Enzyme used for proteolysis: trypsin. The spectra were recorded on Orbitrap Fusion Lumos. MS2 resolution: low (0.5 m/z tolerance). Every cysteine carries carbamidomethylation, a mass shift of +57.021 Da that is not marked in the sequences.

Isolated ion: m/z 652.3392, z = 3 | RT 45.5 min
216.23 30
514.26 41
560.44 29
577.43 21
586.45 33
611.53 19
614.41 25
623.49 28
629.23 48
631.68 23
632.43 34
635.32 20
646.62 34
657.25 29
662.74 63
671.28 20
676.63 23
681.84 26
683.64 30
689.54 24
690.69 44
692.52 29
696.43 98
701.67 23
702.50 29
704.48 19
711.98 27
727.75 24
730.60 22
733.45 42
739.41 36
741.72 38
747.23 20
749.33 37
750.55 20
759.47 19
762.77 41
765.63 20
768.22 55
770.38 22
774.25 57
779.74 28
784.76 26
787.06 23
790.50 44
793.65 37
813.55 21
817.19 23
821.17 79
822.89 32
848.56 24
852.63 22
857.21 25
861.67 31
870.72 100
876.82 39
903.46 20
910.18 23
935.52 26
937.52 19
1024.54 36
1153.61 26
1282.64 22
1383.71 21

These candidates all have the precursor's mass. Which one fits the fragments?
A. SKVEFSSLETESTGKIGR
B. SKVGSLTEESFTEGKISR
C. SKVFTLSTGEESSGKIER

The peptide is SKVGSLTEESFTEGKISR (B). Matched b and y ions: 7 for A, 14 for B and 8 for C.

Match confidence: confident, 99%
Fragment annotation: y16++ at 870.72 | y15++ at 821.17 | y7 at 790.50 | y13++ at 749.33 | y9 at 1024.54 | precursor-H2O+++ at 646.62 | b2 at 216.23 | y5 at 560.44 | y12++ at 692.52 | y17+++ at 623.49 | y10 at 1153.61 | y6 or b13-H2O++ at 689.54 | y11 at 1282.64 | y12 at 1383.71 | y10++ at 577.43 | y8 at 937.52